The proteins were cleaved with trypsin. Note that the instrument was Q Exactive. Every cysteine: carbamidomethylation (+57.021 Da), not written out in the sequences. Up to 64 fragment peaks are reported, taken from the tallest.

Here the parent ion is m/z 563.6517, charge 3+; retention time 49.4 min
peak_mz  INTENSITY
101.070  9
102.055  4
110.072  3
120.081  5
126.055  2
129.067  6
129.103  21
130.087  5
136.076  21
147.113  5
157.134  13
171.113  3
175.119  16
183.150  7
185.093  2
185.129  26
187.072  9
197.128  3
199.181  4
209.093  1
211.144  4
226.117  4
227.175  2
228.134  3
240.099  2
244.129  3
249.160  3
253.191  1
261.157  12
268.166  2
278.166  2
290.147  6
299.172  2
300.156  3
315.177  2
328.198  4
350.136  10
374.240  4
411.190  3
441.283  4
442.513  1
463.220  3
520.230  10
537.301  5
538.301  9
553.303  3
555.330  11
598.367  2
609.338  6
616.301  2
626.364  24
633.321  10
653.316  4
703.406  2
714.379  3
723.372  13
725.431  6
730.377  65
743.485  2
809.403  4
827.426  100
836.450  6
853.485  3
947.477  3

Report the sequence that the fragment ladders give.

The precursor has m/z 563.6517 and charge 3+, which gives a neutral mass of 1687.933 Da.

Start at 19.018 (water plus a proton) and follow the y series from the C-terminus:
y1 147.113: +128.095 = K
y2 261.157: +114.044 = N
y3 374.240: +113.083 = L/I
y4 537.301: +163.061 = Y
y ion 723.372: +186.071 = a gap that may be W, or A + D, or E + G (this step gives no order)
y ion 836.450: +113.078 = L/I
Going from the last y ion to the whole peptide (MH+): 852.49 = a stretch of undetermined residues

The b series goes from the N-terminus, and its starting value is a proton (1.007):
b ion 328.198: +327.191 = a stretch of undetermined residues
b ion 441.283: +113.085 = L/I
b ion 555.330: +114.047 = N
b ion 626.364: +71.034 = A
b ion 725.431: +99.067 = V
b ion 853.485: +128.054 = Q

From these steps alone: {327.191}LNAVQL{186.071}YLNK. L is written for L/I.

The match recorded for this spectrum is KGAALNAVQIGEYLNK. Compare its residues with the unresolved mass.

327.191 = KGAA (calculated 327.191)
186.071 = GE (calculated 186.064)
Peptide mass: 1687.926 Da (calculated).

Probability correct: 0.99
Labelled peaks:
y1+ 147.113
y2+ 261.157
y3+ 374.240
y4+ 537.301
y6+ 723.372
y7+ 836.450
b4+ 328.198
b5+ 441.283
b6+ 555.330
b6++ 278.166
b7+ 626.364
b8+ 725.431
b9+ 853.485
y1-H2O+ 129.103
y1-NH3+ 130.087
y2-NH3+ 244.129
y8-NH3+ 947.477
b6-NH3+ 538.301
b7-NH3+ 609.338
a7+ 598.367
internal ALN 299.172
internal IGE 300.156
internal GEY 350.136
internal IGEY 463.220
imm. Q 101.070
imm. E 102.055
imm. Y 136.076